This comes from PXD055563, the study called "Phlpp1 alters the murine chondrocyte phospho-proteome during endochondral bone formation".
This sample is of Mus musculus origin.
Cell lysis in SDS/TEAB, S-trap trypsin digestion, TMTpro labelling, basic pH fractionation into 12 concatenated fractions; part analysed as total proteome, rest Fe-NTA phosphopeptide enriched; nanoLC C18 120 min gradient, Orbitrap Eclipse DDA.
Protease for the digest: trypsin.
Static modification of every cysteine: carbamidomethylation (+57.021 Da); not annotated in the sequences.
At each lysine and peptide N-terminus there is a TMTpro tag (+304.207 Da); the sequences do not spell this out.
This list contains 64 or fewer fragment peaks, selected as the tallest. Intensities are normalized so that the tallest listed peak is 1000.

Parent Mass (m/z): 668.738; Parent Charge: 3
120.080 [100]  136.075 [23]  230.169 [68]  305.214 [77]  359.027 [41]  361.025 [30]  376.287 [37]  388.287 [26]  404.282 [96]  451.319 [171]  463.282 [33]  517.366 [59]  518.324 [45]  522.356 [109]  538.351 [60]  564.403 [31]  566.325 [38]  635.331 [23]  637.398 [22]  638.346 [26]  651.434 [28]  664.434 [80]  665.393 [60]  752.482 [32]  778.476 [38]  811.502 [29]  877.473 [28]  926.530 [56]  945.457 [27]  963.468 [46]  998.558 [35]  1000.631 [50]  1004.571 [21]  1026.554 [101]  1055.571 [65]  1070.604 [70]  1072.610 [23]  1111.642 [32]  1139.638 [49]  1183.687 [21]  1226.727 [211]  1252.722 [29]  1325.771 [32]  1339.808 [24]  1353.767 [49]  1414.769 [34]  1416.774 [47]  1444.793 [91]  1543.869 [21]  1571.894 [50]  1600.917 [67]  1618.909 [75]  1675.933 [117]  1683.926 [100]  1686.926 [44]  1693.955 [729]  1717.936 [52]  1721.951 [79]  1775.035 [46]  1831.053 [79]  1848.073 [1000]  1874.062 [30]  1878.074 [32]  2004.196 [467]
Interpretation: VNFLPEIITLSK + a sodium ion in place of a proton (+21.982 Da) (site open) 90%
Observed mass: 2003.192 Da
Peak annotations:
imm F	120.080
whole tag	305.214
a_1	376.287
b_1	404.282
y_1	451.319
b_2	518.324
y_2	538.351
a_3	637.398
y_3	651.434
b_3	665.393
y_4	752.482
b_4	778.476
a_6	998.558
b_6	1026.554
a_7	1111.642
b_7	1139.638
y_8	1226.727
b_8	1252.722
a_9	1325.771
y_9	1339.808
b_9	1353.767
y_11	1600.917
prec	2004.196